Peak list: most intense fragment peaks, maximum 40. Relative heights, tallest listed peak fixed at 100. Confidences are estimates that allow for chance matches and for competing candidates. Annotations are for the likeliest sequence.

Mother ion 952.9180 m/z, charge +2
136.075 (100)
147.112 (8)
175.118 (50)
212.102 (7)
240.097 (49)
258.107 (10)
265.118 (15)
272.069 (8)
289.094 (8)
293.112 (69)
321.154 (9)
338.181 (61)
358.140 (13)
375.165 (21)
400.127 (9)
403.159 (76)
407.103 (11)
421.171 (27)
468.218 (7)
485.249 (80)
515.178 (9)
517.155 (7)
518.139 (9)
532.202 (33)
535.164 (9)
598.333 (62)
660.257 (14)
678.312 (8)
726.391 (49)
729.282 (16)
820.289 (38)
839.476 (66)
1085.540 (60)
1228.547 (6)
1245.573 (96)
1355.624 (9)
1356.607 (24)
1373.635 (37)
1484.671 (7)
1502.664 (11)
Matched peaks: 136.08 is immonium Y; 175.12 is y1; 212.10 is a2; 240.10 is b2; 258.11 is int EQ; 265.12 is int YE-CO; 289.09 is int QC[Carbamidomethyl]; 293.11 is int YE; 321.15 is y2-NH3; 338.18 is y2; 375.17 is a3; 403.16 is b3; 407.10 is int C[Carbamidomethyl]MD; 421.17 is int QYE; 468.22 is y3-NH3; 485.25 is y3; 515.18 is b4-NH3; 532.20 is b4; 535.16 is int QC[Carbamidomethyl]MD; 598.33 is y4; 660.26 is b5; 678.31 is y10-H2O^2+; 726.39 is y5; 820.29 is b6; 839.48 is y6; 1085.54 is y8; 1228.55 is y9-NH3; 1245.57 is y9; 1355.62 is y10-H2O; 1356.61 is y10-NH3; 1373.64 is y10; 1484.67 is y11-H2O; 1502.66 is y11
Best match: [Gln->pyro-Glu]-QQYEQC[Carbamidomethyl]MDLQLFYR, 0.99
Monoisotopic mass: 1903.8233 Da; Explained intensity: 94%; From protein: Spectrin alpha chain, non-erythrocytic 1 (Sptan1, P16546); Residues: 461-474; Taxon: Mus musculus; Measured neutral mass: 1903.821 Da; Order taken from the database: Q1-Q2, M7-D8

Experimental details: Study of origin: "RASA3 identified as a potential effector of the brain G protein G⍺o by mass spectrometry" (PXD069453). Taxon: Mus musculus. The sample: material: whole brain lysate immunoprecipitate; treatment: anti-Gαo IP, GTPγS; dose: 100 µM nucleotide; extract: gel plug in-gel tryptic digest. The digesting enzyme was trypsin. For these measurements the instrument was Q Exactive Plus.